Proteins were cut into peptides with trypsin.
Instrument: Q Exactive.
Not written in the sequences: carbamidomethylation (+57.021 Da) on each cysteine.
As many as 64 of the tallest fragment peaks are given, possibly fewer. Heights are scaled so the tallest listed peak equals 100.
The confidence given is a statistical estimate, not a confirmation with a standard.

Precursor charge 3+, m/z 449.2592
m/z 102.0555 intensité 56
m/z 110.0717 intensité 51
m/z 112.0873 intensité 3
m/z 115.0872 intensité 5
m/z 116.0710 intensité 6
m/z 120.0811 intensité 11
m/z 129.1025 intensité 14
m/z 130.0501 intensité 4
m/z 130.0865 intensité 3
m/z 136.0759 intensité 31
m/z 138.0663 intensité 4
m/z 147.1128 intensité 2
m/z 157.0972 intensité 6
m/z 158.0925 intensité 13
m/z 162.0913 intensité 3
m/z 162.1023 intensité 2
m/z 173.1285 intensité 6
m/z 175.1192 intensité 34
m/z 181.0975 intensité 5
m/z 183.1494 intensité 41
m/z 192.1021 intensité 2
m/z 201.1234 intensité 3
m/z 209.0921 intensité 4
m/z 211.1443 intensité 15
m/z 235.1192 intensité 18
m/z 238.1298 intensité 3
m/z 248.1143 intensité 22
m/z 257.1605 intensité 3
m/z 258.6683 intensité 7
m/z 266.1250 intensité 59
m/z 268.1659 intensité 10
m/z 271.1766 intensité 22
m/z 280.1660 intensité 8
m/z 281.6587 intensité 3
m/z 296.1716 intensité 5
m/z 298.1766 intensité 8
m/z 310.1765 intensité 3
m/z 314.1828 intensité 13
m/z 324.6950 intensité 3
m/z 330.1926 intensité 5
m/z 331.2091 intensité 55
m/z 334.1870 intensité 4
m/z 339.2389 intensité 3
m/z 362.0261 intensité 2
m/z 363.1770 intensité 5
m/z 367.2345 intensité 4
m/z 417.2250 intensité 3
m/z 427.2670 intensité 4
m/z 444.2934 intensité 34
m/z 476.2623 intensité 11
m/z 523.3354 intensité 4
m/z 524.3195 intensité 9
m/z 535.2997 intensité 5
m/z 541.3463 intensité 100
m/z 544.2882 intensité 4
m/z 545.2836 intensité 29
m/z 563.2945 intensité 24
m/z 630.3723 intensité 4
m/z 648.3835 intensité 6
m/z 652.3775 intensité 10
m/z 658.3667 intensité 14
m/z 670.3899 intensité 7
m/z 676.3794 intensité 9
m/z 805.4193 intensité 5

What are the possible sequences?
1. GAHPLSIEPIGVR: 0.99

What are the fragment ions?
175.1192 = y1; 331.2091 = y3; 444.2934 = y4; 541.3463 = y5; 271.1766 = y5(2+); 670.3899 = y6; 266.1250 = b3; 363.1770 = b4; 476.2623 = b5; 563.2945 = b6; 676.3794 = b7; 805.4193 = b8; 158.0925 = y1-NH3; 257.1605 = y2-NH3; 314.1828 = y3-NH3; 427.2670 = y4-NH3; 524.3195 = y5-NH3; 652.3775 = y6-H2O; 248.1143 = b3-H2O; 545.2836 = b6-H2O; 658.3667 = b7-H2O; 238.1298 = a3; 535.2997 = a6; 648.3835 = a7; 129.1025 = int(GV-CO); 157.0972 = int(GV); 173.1285 = int(LS-CO); 183.1494 = int(PL-CO); 201.1234 = int(LS); 211.1443 = int(PL); 235.1192 = int(HP); 268.1659 = int(PIG); 280.1660 = int(PLS-H2O); 298.1766 = int(PLS); 367.2345 = int(PIGV); 102.0555 = immonium E; 110.0717 = immonium H; 112.0873 = immonium R-NH3

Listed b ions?
b3, b4, b5, b6, b7 and b8.

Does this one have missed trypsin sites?
No missed cleavages.

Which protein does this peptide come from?
Ceruloplasmin (CP, F6PQ46), residues 468 to 480.